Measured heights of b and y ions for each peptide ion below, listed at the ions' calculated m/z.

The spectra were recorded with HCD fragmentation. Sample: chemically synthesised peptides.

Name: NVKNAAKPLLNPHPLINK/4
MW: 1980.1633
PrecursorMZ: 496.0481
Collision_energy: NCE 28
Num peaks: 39
147.113 14 y1
214.119 16 b2
244.166 2 y4^2
261.156 16 y2
292.692 27 y5^2
342.214 2 b3
361.221 3 y6^2
363.716 5 b7^2
374.240 7 y3
388.568 2 b11^3
409.748 12 y7^2
412.243 3 b8^2
419.256 73 y11^3
456.257 4 b4
461.954 5 y12^3
466.605 20 b13^3
466.769 4 y8^2
509.312 2 y14^3
523.311 13 y9^2
525.327 3 b10^2
536.651 12 b15^3
547.326 13 y15^3
574.346 13 b16^3
579.853 9 y10^2
582.348 15 b11^2
584.377 72 y5
590.025 59 y16^3
598.331 39 b6
623.047 10 y17^3
628.380 100 y11^2
630.875 8 b12^2
692.427 3 y12^2
699.404 10 b13^2
721.436 3 y6
726.426 11 b7
818.488 13 y7
820.486 5 y15^2
932.531 4 y8
1045.615 4 y9

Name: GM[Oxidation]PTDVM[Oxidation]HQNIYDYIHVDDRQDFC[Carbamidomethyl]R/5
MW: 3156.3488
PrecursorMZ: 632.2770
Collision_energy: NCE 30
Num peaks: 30
175.119 15 y1
205.064 68 b2
335.150 9 y2
403.165 11 b4
441.206 27 y6^2
449.867 38 y10^3
482.218 30 y3
487.561 11 y11^3
498.719 81 y7^2
541.916 23 y12^3
556.233 7 y8^2
605.767 34 y9^2
634.613 17 y14^3
672.307 7 y15^3
674.297 100 y10^2
710.322 10 y16^3
725.304 6 y5
730.839 29 y11^2
798.694 18 y18^3
812.370 50 y12^2
847.706 9 y19^3
869.884 50 y13^2
880.729 9 y20^3
881.405 7 y6
919.071 16 y21^3
951.415 62 y14^2
952.754 10 y22^3
1007.957 7 y15^2
1064.979 20 y16^2
1129.008 8 y17^2

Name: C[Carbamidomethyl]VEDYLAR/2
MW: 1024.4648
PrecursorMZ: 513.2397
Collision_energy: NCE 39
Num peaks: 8
175.119 67 y1
246.156 15 y2
260.106 6 b2
359.240 6 y3
522.303 75 y4
637.330 31 y5
766.373 100 y6
865.441 8 y7

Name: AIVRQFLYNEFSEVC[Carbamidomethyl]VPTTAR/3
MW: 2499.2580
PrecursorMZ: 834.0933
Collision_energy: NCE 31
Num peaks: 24
175.119 13 y1
185.128 6 b2
246.156 4 y2
273.156 6 y5^2
440.298 4 b4
448.251 5 y4
452.239 4 y8^2
545.304 100 y5
553.311 9 b9^2
568.357 4 b5
617.833 27 b10^2
644.373 27 y6
715.425 13 b6
804.403 94 y7
828.509 40 b7
903.472 33 y8
991.572 33 b8
1032.514 24 y9
1105.615 15 b9
1119.546 39 y10
1234.658 26 b10
1266.615 16 y11
1381.726 7 b11
1597.801 7 b13

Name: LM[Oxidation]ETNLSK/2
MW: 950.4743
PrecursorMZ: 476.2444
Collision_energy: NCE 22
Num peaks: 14
147.113 5 y1
234.145 11 y2
261.127 24 b2
347.229 3 y3
390.169 7 b3
419.702 28 y7^2
461.272 4 y4
491.217 2 b4
562.320 14 y5
605.260 2 b5
691.362 100 y6
718.344 5 b6
805.376 2 b7
838.398 28 y7

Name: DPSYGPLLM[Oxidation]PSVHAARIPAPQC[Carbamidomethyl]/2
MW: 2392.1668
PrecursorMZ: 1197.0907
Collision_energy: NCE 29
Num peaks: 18
179.048 13 y1
404.160 37 y3
520.204 11 b5
572.250 27 y5
730.341 12 b7
841.435 10 y7
843.425 21 b8
937.492 18 y17^2
966.003 23 y18^2
983.509 18 y9
990.460 27 b9
1047.535 13 y19^2
1091.051 19 y20^2
1108.070 58 b21^2
1120.568 23 y10
1139.577 100 y21^2
1403.721 78 y13
1550.757 22 y14

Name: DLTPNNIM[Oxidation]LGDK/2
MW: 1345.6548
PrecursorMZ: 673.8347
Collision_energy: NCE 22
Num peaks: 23
147.113 1 y1
229.118 22 b2
262.140 1 y2
319.161 3 y3
330.166 27 b3
432.245 2 y4
460.729 1 y8^2
509.255 100 y9^2
541.262 1 b5
559.779 46 y10^2
579.281 3 y5
616.321 1 y11^2
655.305 1 b6
692.365 1 y6
768.389 1 b7
806.408 1 y7
915.424 1 b8
920.451 1 y8
1017.503 37 y9
1028.508 1 b9
1085.530 1 b10
1118.551 4 y10
1200.557 1 b11

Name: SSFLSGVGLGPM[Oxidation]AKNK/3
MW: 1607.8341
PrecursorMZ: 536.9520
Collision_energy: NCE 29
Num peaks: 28
147.113 5 y1
175.071 16 b2
261.156 13 y2
322.140 14 b3
352.692 3 y6^2
381.202 6 y7^2
389.251 1 y3
435.224 3 b4
437.744 3 y8^2
460.288 2 y4
466.255 18 y9^2
515.789 7 y10^2
522.256 2 b5
544.300 26 y11^2
587.816 100 y12^2
607.323 1 y5
644.358 54 y13^2
704.376 9 y6
717.892 38 y14^2
735.367 1 b8
761.397 29 y7
761.408 29 y15^2
848.451 1 b9
874.482 4 y8
931.503 18 y9
1030.571 1 y10
1087.593 2 y11
1174.625 4 y12

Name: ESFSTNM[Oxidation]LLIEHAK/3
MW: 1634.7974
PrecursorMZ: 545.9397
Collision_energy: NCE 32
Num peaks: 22
147.113 15 y1
217.082 10 b2
218.150 14 y2
299.171 7 y5^2
355.209 32 y3
355.713 5 y6^2
364.150 2 b3
412.255 2 y7^2
484.251 52 y4
485.773 11 y8^2
542.795 28 y9^2
593.318 31 y10^2
597.336 100 y5
636.834 48 y11^2
666.273 5 b6
710.420 78 y6
753.885 3 y13^2
813.308 5 b7
823.504 45 y7
970.539 13 y8
1084.582 9 y9
1185.630 2 y10

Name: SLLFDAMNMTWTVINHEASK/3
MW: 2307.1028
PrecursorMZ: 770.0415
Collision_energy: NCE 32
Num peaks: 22
147.113 11 y1
201.123 100 b2
234.145 7 y2
305.182 12 y3
314.207 30 b3
434.225 10 y4
571.283 21 y5
643.330 4 y11^2
685.326 30 y6
708.851 3 y12^2
765.872 4 y13^2
798.410 27 y7
831.392 4 y14^2
897.479 21 y8
924.424 6 y16^2
997.959 6 y17^2
998.527 43 y9
1054.501 3 y18^2
1184.606 34 y10
1285.654 27 y11
1416.694 7 y12
1530.737 4 y13

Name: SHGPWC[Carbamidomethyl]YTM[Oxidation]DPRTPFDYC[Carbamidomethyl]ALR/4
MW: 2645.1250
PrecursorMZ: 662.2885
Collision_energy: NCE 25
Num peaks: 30
175.119 8 y1
225.098 15 b2
260.139 4 y4^2
282.120 4 b3
283.130 5 b5^2
288.203 4 y2
341.671 11 y5^2
359.240 17 y3
363.145 14 b6^2
399.184 5 y6^2
444.677 12 b7^2
495.200 14 b8^2
519.271 32 y4
565.252 12 b5
586.936 6 y14^3
626.232 4 b10^2
641.291 6 y15^3
682.334 19 y5
698.346 100 y11^2
725.282 20 b6
755.859 9 y12^2
797.361 14 y6
803.332 6 b13^2
829.377 41 y13^2
879.901 35 y14^2
888.346 7 b7
961.432 16 y15^2
982.906 15 b16^2
1064.438 3 b17^2
1251.456 4 b10

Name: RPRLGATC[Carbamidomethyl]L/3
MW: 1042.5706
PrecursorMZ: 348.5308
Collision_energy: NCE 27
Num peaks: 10
132.102 36 y1
205.635 3 b3^2
254.161 1 b2
290.688 8 b5^2
292.133 3 y2
326.206 25 b6^2
376.730 100 b7^2
456.745 79 b8^2
651.405 2 b6
752.453 1 b7

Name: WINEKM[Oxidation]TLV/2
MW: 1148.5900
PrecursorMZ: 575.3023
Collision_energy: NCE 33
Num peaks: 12
118.086 53 y1
231.170 33 y2
300.171 79 b2
414.214 26 b3
460.221 15 b7^2
543.256 20 b4
607.348 32 y5
671.351 17 b5
736.391 14 y6
850.434 100 y7
919.434 53 b7
963.518 19 y8

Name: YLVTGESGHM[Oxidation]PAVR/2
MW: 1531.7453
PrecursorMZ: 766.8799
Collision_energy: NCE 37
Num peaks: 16
175.119 18 y1
274.187 5 y2
277.155 100 b2
376.223 6 b3
442.277 57 y4
528.748 6 y10^2
579.272 13 y11^2
589.313 10 y5
628.806 4 y12^2
726.372 8 y6
783.393 8 y7
870.425 12 y8
999.468 6 y9
1056.489 15 y10
1157.537 27 y11
1256.605 8 y12